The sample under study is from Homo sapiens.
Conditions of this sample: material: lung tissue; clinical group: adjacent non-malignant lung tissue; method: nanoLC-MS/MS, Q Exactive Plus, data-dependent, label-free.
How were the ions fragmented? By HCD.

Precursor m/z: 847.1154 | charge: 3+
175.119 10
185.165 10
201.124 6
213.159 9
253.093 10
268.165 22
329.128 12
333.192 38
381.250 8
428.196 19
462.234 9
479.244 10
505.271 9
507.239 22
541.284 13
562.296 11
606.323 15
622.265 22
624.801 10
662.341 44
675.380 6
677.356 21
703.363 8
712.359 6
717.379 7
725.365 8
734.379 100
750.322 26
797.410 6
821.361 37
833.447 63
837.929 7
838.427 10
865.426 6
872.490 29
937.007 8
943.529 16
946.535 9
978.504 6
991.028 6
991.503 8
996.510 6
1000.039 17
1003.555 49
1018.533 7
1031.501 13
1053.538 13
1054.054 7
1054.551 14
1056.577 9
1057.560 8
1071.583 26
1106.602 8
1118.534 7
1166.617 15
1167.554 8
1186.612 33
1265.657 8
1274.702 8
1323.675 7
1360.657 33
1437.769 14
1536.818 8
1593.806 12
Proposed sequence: C(+57.02)PAVLPIDHVYGTLGIVGATTTQR
Confidence in the match: almost certain, 99%
Other possibilities: none close
Theoretical neutral mass: 2538.3264 Da
Precursor mass error: -0.8 ppm
Share of listed intensity explained: 46%
Backbone bonds with an ion: 14 of 23
Source protein: Periostin (POSTN, Q15063)
Position in protein: 92-115
Measured neutral mass: 2538.324 Da
Order not shown by the fragments: C1-A3, P6-V10, G12-T13, T21-Q23
Identified fragments: 175.119 [y1]; 185.165 [VL-CO internal]; 213.159 [VL internal]; 253.093 [DH internal]; 268.165 [PAV internal]; 329.128 [b3]; 381.250 [PAVL internal]; 428.196 [b4]; 505.271 [y4]; 541.284 [b5]; 562.296 [PIDHV internal]; 606.323 [y5]; 677.356 [y6]; 712.359 [b13++]; 725.365 [PIDHVY internal]; 734.379 [y7]; 797.410 [b15++]; 833.447 [y8]; 946.535 [y9]; 991.028 [y19-H2O++]; 1000.039 [y19++]; 1003.555 [y10]; 1056.577 [y20++]; 1274.702 [y13]; 1437.769 [y14]; 1593.806 [b15]